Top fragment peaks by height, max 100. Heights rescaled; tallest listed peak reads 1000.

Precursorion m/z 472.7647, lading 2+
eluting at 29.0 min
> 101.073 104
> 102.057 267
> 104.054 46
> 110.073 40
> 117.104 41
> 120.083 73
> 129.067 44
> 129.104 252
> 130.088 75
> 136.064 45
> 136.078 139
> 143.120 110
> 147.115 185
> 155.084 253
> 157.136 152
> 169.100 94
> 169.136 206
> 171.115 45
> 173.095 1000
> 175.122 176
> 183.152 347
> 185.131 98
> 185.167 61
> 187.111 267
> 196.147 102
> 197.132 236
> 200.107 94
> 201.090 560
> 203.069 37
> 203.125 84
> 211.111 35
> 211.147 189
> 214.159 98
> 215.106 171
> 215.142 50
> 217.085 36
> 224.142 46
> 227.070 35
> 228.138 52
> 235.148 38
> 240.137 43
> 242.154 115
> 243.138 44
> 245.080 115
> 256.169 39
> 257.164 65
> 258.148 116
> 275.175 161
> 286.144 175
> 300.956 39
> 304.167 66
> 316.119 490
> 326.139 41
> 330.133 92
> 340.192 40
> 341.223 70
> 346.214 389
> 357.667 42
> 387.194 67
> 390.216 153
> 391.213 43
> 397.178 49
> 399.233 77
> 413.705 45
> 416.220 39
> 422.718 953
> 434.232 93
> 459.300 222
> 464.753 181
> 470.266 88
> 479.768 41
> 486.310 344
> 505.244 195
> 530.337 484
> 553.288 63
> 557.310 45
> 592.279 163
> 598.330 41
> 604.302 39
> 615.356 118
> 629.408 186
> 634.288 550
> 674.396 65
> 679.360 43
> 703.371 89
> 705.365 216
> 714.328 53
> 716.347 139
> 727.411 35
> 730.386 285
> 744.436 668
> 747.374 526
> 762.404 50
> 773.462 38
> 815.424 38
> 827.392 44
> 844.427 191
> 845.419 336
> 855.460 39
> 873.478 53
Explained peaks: 101.073 is imm Q, 102.057 is imm E, 129.104 is y1-H2O, 130.088 is y1-NH3, 147.115 is y1, 173.095 is a2, 201.090 is b2, 256.169 is internal AIA, 257.164 is y2-H2O, 258.148 is y2-NH3, 275.175 is y2, 286.144 is internal DVA, 316.119 is b3, 346.214 is y3, 397.178 is b4-H2O, 399.233 is internal DVAI, 459.300 is y4, 530.337 is y5, 629.408 is y6, 727.411 is y7-NH3, 744.436 is y7, 873.478 is y8
Peptide: AEDVAIAQK
P(correct): 0.99
Modified residues: none
Elemental formula: C40H69N11O15
Theoretical neutral mass: 943.4975 Da
Precursor error: +18.4 ppm
Share of listed intensity explained: 37%
Bonds covered: 8 of 8
Order taken from the database: none
Looks chimeric with: VPLEDTNR, 2+, precursor 472.25. Ions: 175.122 is y1, 197.132 is b2, 390.216 is y3, 505.244 is y4, 634.288 is y5, 747.374 is y6, 844.427 is y7

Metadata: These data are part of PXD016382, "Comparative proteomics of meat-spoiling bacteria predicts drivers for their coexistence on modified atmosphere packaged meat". Experimental condition: material: bacterial cells; medium: meat simulation medium; time: exponential growth phase. The protein sample was treated with trypsin for digestion. Peptides were fragmented with HCD and the spectra were recorded on Q Exactive HF-X.